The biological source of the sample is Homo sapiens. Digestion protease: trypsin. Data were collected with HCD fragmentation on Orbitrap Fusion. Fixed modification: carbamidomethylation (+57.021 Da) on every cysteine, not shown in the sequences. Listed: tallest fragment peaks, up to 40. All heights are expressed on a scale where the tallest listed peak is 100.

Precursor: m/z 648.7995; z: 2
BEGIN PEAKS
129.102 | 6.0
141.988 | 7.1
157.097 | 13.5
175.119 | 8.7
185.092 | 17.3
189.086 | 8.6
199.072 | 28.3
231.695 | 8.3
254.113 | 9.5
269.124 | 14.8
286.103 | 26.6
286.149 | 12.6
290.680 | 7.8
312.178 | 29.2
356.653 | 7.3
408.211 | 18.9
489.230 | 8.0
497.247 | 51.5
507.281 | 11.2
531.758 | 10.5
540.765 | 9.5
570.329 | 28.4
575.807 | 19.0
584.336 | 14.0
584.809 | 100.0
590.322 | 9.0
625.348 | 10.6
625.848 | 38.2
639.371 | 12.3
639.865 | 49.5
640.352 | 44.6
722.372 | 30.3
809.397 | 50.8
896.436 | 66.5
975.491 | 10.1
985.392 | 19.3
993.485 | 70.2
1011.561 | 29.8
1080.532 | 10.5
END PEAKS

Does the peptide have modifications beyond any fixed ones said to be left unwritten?
No, none to report.

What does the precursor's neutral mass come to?
(m/z − 1.00728) × 2 = 1295.584 Da.

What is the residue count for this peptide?
Number of residues: 14.

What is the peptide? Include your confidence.
DTSPSSGSAVSSSK - firm

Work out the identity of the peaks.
{"y4": 408.211, "y5": 507.281, "y8": 722.372, "y9": 809.397, "y10": 896.436, "y11": 993.485, "y11(2+)": 497.247, "y12": 1080.532, "y12(2+)": 540.765, "y1-18": 129.102, "y11-18": 975.491, "y12-18(2+)": 531.758, "b2-18": 199.072, "b3-18": 286.103, "a2": 189.086, "int. SP-28": 157.097, "int. SP": 185.092}

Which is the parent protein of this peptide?
Periphilin-1 (PPHLN1, Q8NEY8), residues 203 to 216.